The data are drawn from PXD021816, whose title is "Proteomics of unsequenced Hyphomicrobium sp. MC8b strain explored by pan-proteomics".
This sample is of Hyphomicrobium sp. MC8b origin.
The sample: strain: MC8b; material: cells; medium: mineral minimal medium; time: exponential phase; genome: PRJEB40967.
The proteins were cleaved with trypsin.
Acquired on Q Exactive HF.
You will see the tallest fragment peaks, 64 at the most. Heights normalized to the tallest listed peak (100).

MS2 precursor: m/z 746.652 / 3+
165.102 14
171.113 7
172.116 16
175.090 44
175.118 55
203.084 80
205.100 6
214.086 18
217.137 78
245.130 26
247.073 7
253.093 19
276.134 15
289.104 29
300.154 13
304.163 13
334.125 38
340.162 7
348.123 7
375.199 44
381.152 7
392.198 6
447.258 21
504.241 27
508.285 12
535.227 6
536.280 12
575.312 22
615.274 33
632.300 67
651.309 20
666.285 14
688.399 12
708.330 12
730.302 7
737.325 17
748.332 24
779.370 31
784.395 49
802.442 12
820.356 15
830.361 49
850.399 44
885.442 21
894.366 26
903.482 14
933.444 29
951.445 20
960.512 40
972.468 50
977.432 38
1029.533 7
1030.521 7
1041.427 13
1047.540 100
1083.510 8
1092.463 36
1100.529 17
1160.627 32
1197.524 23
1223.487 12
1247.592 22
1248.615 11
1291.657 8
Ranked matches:
* IGEVHDGAATMDFM(ox)DQEAER - almost certain, 99%
Chemical formula: C91H140N26O36S2 | Share of listed intensity explained: 41% | Bonds covered: 15 of 19 | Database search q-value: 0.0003 | Residues the ladder does not order: I1-G2, V4-H5, M11-D12, M14-D15
Peak labels: 171.113 is b2+, 175.118 is y1+, 300.154 is b3+, 304.163 is y2+, 348.123 is internal TMD, 375.199 is y3+, 381.152 is internal HDGA, 504.241 is y4+, 508.285 is a5+, 536.280 is b5+, 615.274 is y5-NH3+, 632.300 is y5+, 651.309 is b6+, 708.330 is b7+, 730.302 is y12++, 737.325 is b14-H2O++, 779.370 is b8+, 830.361 is y7-CH4SO+, 850.399 is b9+, 894.366 is y7+, 933.444 is b10-H2O+, 951.445 is b10+, 977.432 is y8-CH4SO+, 1041.427 is y8+, 1092.463 is y9-CH4SO+, 1197.524 is b12+